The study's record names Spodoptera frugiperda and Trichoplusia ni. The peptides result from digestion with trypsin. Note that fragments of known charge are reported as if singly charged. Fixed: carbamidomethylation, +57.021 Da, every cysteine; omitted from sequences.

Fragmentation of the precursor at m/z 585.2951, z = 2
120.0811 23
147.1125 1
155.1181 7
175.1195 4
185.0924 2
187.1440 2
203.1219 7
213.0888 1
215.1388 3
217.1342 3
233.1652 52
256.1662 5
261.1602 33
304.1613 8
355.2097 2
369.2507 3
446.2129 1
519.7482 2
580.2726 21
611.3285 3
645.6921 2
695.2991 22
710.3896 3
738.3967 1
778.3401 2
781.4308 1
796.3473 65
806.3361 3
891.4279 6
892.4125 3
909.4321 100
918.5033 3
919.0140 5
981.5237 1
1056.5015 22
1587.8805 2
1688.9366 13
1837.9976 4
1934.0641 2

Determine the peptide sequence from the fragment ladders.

The neutral mass of the precursor (m/z 585.2951, 2+) is 1168.576 Da.

The y ladder begins at 19.018 (water plus a proton) and is read from the C-terminus:
y1 175.1195: +156.1017 = R
y2 304.1613: +129.0418 = E
y4 580.2726: +276.1113 = possibly E + F (order not shown)
y5 695.2991: +115.0265 = D
y6 796.3473: +101.0482 = T
y7 909.4321: +113.0848 = L/I
y8 1056.5015: +147.0694 = F
Mass difference, last y ion to MH+: 113.08 = L/I

Sequence with mass gaps: LFLTD[276.1113 Da]ER. I and L are not distinguished.

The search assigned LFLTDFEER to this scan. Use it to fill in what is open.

FE weighs 276.111, for the gap of 276.1113.
Peptide mass: 1168.576 Da (calculated).

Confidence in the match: 0.99
Peaks accounted for: {"y7": 909.4321, "y6": 796.3473, "a2": 233.1652, "b2": 261.1602, "imm(F)": 120.0811, "y8": 1056.5015, "y5": 695.2991, "y4": 580.2726, "y2": 304.1613, "y7-H2O": 891.4279, "y1": 175.1195, "y7-NH3": 892.4125, "LT internal": 215.1388, "y8-H2O^2+": 519.7482, "y6-H2O": 778.3401, "LT-CO internal": 187.1440, "y7-H2O^2+": 446.2129}